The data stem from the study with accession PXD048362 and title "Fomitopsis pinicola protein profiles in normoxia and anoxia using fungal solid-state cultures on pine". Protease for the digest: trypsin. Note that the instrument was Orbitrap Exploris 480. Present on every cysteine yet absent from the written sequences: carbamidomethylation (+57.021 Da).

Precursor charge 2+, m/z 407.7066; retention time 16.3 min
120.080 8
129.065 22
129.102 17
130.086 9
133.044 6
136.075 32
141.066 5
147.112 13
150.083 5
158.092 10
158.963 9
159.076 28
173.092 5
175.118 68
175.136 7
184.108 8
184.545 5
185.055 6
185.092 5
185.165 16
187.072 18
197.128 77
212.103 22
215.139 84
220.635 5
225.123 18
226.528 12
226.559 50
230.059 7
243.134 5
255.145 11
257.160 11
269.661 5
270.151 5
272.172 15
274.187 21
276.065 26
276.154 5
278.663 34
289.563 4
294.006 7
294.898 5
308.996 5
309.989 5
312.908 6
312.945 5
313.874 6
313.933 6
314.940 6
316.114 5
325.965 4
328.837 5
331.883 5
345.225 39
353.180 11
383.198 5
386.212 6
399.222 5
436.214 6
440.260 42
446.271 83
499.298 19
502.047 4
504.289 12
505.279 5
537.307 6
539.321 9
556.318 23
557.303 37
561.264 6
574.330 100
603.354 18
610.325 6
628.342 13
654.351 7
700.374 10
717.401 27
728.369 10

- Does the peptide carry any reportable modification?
  No reportable modification.

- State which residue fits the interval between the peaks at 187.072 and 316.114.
  Taking the difference yields 129.042, in agreement with glutamate (E), residue mass 129.043.

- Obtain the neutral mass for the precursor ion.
  Taking the proton mass 1.00728 off the m/z and then multiplying by 2 gives 813.399 Da.

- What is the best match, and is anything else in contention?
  {"DAELNPR": "95%"}

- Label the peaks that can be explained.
  y1 +R at 175.118, y2 +P at 272.172, y3 +N at 386.212, y4 +L at 499.298, y5 +E at 628.342, b2 +DA at 187.072, b3 +E at 316.114, y1-NH3 at 158.092, y2-NH3 at 255.145, y5-H2O at 610.325, a2 at 159.076

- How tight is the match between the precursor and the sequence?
  Error in ppm: +0.7 (calculated m/z 407.7063).

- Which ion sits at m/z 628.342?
  The peak at m/z 628.342 is y5: the last 5 residues (ELNPR), charge 1+.